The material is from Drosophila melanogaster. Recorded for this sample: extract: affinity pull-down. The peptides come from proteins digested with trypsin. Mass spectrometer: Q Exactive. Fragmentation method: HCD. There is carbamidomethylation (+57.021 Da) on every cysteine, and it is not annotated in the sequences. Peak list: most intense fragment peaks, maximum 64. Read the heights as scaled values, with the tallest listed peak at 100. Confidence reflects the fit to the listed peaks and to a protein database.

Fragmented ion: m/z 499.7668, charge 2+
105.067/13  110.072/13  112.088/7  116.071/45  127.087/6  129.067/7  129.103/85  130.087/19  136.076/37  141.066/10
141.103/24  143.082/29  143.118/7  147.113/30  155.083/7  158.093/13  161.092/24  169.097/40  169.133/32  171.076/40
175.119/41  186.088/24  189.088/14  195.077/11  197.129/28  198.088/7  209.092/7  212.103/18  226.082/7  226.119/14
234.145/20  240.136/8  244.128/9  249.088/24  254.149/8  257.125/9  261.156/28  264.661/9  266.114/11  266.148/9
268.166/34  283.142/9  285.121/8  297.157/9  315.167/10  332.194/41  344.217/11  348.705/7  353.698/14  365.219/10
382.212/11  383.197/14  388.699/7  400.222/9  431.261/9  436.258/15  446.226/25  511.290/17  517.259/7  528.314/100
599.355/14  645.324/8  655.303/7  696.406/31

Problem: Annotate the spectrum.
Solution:
- 147.113: y1 +K
- 261.156: y2 +N
- 332.194: y3 +A
- 431.261: y4 +V
- 528.314: y5 +P
- 264.661: y5^2+
- 599.355: y6 +A
- 696.406: y7 +P
- 348.705: y7^2+
- 189.088: b2 +ST
- 129.103: y1-H2O
- 130.087: y1-NH3
- 244.128: y2-NH3
- 315.167: y3-NH3
- 511.290: y5-NH3
- 171.076: b2-H2O
- 285.121: b3-H2O
- 161.092: a2
- 266.148: int(PAP)
- 268.166: int(APV)
- 283.142: int(NPA)
- 365.219: int(PAPV)
- 382.212: int(PVAN)
- 436.258: int(PAPVA)

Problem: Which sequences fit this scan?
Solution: STNPAPVANK
Certainty: almost certain

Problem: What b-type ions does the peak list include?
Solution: b2.

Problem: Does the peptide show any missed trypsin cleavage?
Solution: No.